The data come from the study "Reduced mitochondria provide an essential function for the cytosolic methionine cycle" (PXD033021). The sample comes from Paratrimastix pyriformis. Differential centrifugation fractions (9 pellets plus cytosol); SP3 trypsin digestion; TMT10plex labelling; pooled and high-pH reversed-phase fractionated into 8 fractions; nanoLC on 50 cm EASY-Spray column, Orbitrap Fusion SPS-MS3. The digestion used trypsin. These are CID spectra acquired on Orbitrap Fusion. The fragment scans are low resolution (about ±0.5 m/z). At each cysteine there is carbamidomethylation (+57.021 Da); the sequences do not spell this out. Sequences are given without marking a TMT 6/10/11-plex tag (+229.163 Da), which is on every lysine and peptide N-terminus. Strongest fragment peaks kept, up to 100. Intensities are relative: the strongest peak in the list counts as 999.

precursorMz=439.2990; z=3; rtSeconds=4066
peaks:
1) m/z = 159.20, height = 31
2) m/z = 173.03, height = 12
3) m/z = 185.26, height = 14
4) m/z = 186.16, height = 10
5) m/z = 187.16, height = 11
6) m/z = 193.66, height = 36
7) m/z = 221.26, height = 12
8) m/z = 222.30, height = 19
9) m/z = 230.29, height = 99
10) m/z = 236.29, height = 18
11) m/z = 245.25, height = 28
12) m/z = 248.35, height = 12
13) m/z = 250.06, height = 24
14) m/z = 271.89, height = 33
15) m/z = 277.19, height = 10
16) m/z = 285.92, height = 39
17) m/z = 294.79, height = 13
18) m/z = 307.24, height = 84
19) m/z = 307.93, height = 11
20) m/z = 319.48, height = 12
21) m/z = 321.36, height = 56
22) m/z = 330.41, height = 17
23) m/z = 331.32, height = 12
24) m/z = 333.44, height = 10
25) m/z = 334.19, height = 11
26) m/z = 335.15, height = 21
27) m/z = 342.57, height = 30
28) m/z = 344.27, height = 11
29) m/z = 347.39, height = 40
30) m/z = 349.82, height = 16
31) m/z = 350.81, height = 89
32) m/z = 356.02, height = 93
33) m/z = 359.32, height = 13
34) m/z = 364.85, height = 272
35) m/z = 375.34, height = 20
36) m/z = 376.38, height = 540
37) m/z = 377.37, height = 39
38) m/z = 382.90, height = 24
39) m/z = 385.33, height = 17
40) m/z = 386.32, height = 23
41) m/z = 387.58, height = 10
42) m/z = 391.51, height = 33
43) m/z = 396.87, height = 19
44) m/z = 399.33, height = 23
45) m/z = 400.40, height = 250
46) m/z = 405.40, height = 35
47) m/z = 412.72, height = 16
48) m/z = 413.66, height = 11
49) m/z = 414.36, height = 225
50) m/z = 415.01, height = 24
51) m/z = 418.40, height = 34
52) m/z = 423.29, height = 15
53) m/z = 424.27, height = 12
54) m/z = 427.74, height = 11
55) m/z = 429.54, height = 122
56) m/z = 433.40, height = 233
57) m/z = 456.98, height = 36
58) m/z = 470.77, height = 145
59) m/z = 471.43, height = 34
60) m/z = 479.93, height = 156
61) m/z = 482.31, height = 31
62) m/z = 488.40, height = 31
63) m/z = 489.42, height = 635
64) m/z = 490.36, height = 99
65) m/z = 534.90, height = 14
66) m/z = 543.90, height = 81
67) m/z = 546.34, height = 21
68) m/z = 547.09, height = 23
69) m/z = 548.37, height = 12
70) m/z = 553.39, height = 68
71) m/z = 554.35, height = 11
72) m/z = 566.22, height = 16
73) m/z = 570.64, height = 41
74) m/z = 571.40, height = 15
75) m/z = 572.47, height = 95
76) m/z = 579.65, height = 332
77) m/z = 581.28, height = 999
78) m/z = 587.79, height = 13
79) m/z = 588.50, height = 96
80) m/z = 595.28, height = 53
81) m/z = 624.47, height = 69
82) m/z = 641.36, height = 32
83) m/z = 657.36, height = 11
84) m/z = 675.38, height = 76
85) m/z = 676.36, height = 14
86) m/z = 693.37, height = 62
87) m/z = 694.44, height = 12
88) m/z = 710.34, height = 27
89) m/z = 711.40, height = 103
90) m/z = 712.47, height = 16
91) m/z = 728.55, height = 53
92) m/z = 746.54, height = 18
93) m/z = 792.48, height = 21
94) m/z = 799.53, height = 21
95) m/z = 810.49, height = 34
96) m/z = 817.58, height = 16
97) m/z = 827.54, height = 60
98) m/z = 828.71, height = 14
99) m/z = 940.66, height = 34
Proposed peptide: RLAASVLK
ID confidence: very high
Modified residues: only the fixed ones; Theoretical neutral mass: 1314.8753 Da; Mass error: -0.1 ppm; Explained intensity: 46%; Backbone bonds with an ion: 5 of 7; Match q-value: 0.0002; Source protein: Ribosomal protein L19 (PAPYR_10548, A0ABQ8U7J0); Organism: Paratrimastix pyriformis; Order taken from the database: L2-A4
Fragment annotation:
376.38,y1
489.42,y2
245.25,y2²⁺
588.50,y3
386.32,b1
193.66,b1²⁺
321.36,b4²⁺
728.55,b5
827.54,b6
414.36,b6²⁺
940.66,b7
470.77,b7²⁺
400.40,y6-H2O²⁺
553.39,b3-NH3
624.47,b4-NH3
356.02,b5-H2O²⁺
364.85,b5²⁺ or y5-H2O²⁺
433.40,precursor-H2O³⁺
377.37,y1+i
490.36,y2+i
554.35,b3-NH3+i
828.71,b6+i